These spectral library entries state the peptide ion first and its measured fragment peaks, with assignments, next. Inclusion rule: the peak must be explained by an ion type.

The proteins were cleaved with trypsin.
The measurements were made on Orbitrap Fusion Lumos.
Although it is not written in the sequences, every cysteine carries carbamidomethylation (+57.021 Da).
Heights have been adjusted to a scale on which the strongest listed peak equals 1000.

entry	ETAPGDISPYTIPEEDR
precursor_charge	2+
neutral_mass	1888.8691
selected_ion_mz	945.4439
MZ	Relative	label
136.076	63	Y immonium
175.119	182	y1
213.087	112	b2-18
270.108	736	internal-PGD
284.123	63	b3-18
290.146	90	y2
341.145	80	internal-APGD
344.162	64	internal-PYT-18
362.171	50	internal-PYT
383.193	135	internal-PGDI
419.186	76	y3
470.226	137	internal-PGDIS
553.222	62	b6-18
628.257	112	y5-17
645.283	812	y5
758.369	157	y6
859.413	143	y7
1022.478	85	y8
1119.528	1000	y9
1188.547	57	y10-18
1206.562	695	y10
1319.644	204	y11
1434.672	61	y12
1491.691	61	y13
1588.750	160	y14
Certainty: 99%

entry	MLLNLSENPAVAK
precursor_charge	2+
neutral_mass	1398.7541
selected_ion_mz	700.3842
MZ	Relative	label
104.053	96	M immonium
129.102	43	y1-18
130.086	20	y1-17
141.102	13	internal-PA-28
147.113	62	y1
169.097	30	internal-PA
199.180	37	internal-LL-28
200.139	113	y2-18
201.123	17	y2-17
212.103	23	internal-NP
217.137	1000	a2
218.151	146	y2
227.175	38	internal-LL
228.134	241	internal-LN
245.131	629	b2
268.165	71	internal-PAV
283.140	44	internal-NPA
317.218	85	y3
331.125	41	internal-SEN
339.202	73	internal-PAVA
341.218	157	internal-LLN
358.215	123	b3
382.208	42	internal-NPAV
412.181	19	internal-ENPA
428.179	17	internal-SENP
444.207	20	internal-NLSE
454.303	20	internal-LLNL
455.232	46	b4-17
472.257	79	b4
485.308	440	y5
568.317	24	b5-17
582.325	15	y6-17
585.344	46	b5
599.354	162	y6
691.873	14	p-17^2
711.369	39	y7-17
728.392	185	y7
797.412	42	y8-18
801.420	13	b7
815.424	713	y8
910.490	35	y9-18
928.508	324	y9
1024.539	30	y10-18
1025.526	92	y10-17
1042.550	451	y10
1138.614	39	y11-17
1155.636	252	y11
1268.713	17	y12
Certainty: 99%

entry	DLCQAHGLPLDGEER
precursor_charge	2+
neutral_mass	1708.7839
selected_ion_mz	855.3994
MZ	Relative	label
101.070	18	Q immonium
110.071	107	H immonium
133.043	202	C(cam) immonium
158.091	18	y1-17
175.119	160	y1
187.071	20	internal-GE
195.088	58	internal-HG
200.102	23	internal-QA
201.123	128	a2
209.102	31	internal-AH
229.118	86	b2
266.126	47	internal-AHG
287.134	37	y2-17
289.096	207	internal-CQ
304.161	218	y2
308.170	48	internal-HGL
326.170	32	internal-PLD
360.134	62	internal-CQA
361.150	17	a3
379.208	19	internal-AHGL
389.148	186	b3
490.224	684	y4
497.188	19	internal-CQAH
512.232	19	internal-PLDGE
517.206	64	b4
560.250	26	a5
561.777	108	y10^2
570.228	16	b5-18
571.219	43	b5-17
588.241	165	b5
605.251	70	y5
641.274	21	internal-PLDGEE
697.307	112	a6
718.334	23	y6
725.302	131	b6
732.831	17	y13-17^2
741.340	97	y13^2
754.328	33	a7
764.312	26	b7-18
765.302	26	b7-17
782.323	292	b7
797.888	38	y14^2
815.387	1000	y7
846.394	35	p-18^2
846.888	56	p-17^2
867.412	108	a8
895.406	237	b8
928.470	155	y8
967.480	20	y9-18
968.467	19	y9-17
985.493	853	y9
1105.523	47	y10-17
1122.550	588	y10
1193.585	254	y11
1220.572	60	b11
1321.646	74	y12
Certainty: 99%

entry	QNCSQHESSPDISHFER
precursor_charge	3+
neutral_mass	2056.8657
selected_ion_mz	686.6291
MZ	Relative	label
101.070	83	a1
110.071	280	H immonium
120.080	18	F immonium
133.042	34	C(cam) immonium
175.119	199	y1
185.091	35	internal-SP
213.086	197	internal-PD
225.098	77	b2-18
226.081	122	b2-17
239.114	22	internal-HE-28
243.109	36	b2
249.097	47	internal-HE-18
267.108	80	internal-HE
275.080	25	internal-NC
300.118	56	internal-SPD
304.161	45	y2
353.155	31	internal-SQH
385.129	35	b3-18
386.111	82	b3-17
403.136	29	b3
433.667	83	b7-18^2
451.229	280	y3
473.146	34	b4-17
477.180	53	b8-18^2
477.679	56	b8-18^2 iso1
520.696	87	b9-18^2
544.263	28	y9^2
587.772	23	y10^2
588.288	579	y4
600.220	164	b5-18
675.320	997	y5
720.827	104	y12^2
737.276	191	b6-18
738.260	122	b6-17
788.403	649	y6
867.302	155	b7-17
903.425	218	y7
954.336	46	b8-17
965.408	35	y16^2
983.458	26	y8-17
1000.483	1000	y8
1087.516	165	y9
1174.550	294	y10
1252.469	63	b11-18
1253.451	121	b11-17
1303.586	153	y11
1440.649	31	y12
Certainty: 99%

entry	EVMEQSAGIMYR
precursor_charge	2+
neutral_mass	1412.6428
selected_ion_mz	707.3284
MZ	Relative	label
101.071	51	Q immonium
102.055	60	a1
104.053	289	M immonium
129.065	27	internal-AG
136.075	31	Y immonium
158.092	16	y1-17
175.119	136	y1
198.087	19	internal-QS-18
201.123	647	a2
203.121	32	internal-VM-28
211.107	103	b2-18
216.098	31	internal-QS
229.118	418	b2
231.116	17	internal-VM
233.095	121	internal-ME-28
240.098	73	internal-EQ-18
242.151	16	internal-AGI
243.079	14	internal-ME-18
258.108	61	internal-EQ
261.090	312	internal-ME
321.155	64	y2-17
329.179	40	internal-SAGI
338.181	108	y2
342.148	157	b3-18
360.159	66	b3
389.146	96	internal-MEQ
452.196	56	y3-17
469.221	311	y3
471.187	32	b4-18
488.219	12	internal-VMEQ
489.199	29	b4
582.305	77	y4
622.301	13	y5-17
639.327	506	y5
686.275	10	b6-18
693.336	18	y6-17
710.364	427	y6
779.384	15	y7-18
780.375	35	y7-17
797.396	1000	y7
907.444	152	y8-18
908.427	242	y8-17
925.454	796	y8
1036.483	169	y9-18
1037.469	21	y9-17
1054.496	650	y9
1167.533	18	y10-18
1168.514	45	y10-17
1185.537	593	y10
Certainty: 99%